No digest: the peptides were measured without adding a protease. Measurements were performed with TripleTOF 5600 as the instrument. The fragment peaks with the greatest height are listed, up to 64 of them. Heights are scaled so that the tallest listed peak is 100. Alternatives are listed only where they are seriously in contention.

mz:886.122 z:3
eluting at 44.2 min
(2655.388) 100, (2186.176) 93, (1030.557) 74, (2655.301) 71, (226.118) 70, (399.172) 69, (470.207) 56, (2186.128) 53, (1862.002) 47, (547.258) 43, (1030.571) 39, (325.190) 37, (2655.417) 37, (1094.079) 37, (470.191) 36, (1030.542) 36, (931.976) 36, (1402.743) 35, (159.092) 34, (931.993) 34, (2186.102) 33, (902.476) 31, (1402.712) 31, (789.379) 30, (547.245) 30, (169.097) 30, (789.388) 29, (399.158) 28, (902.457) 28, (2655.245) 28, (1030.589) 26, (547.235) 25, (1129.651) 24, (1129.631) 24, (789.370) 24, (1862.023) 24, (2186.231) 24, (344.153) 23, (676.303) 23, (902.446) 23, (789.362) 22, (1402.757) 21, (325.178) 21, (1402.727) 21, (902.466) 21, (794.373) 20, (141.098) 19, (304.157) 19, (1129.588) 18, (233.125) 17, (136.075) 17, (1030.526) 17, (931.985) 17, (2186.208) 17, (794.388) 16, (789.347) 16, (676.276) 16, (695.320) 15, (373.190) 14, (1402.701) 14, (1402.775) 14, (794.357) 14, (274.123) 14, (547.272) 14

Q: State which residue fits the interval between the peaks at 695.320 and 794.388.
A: Observed difference: 99.068. Matching residue: valine (V). Residue mass: 99.068.

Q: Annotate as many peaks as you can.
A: imm. Y (136.075), a2 (141.098), imm. W (159.092), b2 (169.097), y5^2+ (274.123), y2 (304.157), internal PQV (325.190), internal VSW (373.190), internal PWD (399.172), b4 (470.207), y5 (547.245), y6 (676.303), b6 (695.320), y7 (789.370), b7 (794.388), y8 (902.457), y16^2+ (931.985), y9 (1030.557), y19^2+ (1094.079), y10 (1129.631), y12 (1402.727)

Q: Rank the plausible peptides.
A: APWDPQVPYTVSWVKLLEGGEER
Reliability: confident
Close rivals: none close

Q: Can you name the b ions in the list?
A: b2, b4, b6 and b7.